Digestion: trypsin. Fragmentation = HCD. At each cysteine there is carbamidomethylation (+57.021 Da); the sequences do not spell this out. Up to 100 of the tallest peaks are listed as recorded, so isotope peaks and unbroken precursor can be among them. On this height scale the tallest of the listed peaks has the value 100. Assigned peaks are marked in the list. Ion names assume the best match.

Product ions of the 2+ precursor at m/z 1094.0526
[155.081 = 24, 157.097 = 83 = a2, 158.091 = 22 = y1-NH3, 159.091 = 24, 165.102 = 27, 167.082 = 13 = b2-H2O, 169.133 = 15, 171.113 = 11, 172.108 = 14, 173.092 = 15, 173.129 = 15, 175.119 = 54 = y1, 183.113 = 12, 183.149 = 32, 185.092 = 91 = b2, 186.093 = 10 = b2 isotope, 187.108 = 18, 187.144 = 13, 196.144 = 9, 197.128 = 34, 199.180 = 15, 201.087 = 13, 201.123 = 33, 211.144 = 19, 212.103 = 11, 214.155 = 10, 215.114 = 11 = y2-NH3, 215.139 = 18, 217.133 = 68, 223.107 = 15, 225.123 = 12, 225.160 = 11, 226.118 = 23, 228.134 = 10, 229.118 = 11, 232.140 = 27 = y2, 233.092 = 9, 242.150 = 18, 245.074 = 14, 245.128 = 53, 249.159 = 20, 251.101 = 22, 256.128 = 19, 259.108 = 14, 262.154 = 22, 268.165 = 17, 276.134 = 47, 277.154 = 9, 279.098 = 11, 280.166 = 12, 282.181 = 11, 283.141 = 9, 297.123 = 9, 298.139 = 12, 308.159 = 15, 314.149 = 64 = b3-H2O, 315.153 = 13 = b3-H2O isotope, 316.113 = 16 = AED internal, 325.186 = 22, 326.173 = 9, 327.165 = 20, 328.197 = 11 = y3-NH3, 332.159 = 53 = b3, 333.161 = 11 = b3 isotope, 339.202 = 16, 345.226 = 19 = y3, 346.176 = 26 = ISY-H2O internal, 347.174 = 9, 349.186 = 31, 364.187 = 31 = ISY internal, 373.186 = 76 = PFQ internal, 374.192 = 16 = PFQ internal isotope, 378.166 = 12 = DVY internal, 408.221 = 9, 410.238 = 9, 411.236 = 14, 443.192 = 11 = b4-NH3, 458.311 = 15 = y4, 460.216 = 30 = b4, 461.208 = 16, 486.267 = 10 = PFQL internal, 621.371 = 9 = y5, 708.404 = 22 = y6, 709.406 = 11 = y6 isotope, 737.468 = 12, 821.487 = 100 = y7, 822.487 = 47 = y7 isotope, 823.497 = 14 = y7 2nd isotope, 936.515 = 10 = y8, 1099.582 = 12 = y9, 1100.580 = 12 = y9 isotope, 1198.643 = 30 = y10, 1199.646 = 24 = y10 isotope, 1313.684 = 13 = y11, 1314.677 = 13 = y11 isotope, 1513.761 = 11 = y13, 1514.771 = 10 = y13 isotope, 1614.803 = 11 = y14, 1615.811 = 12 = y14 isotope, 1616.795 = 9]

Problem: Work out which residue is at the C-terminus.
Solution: The residue is arginine (R).

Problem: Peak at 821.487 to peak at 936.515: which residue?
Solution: The residue mass of aspartate (D) is 115.027, which matches the gap of 115.028.

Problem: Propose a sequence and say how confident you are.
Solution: SPFQLTAEDVYDISYLLGR (confidence 0.99)

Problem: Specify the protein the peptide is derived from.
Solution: RILP-like protein 2 (RILPL2, Q969X0), residues 32 to 50.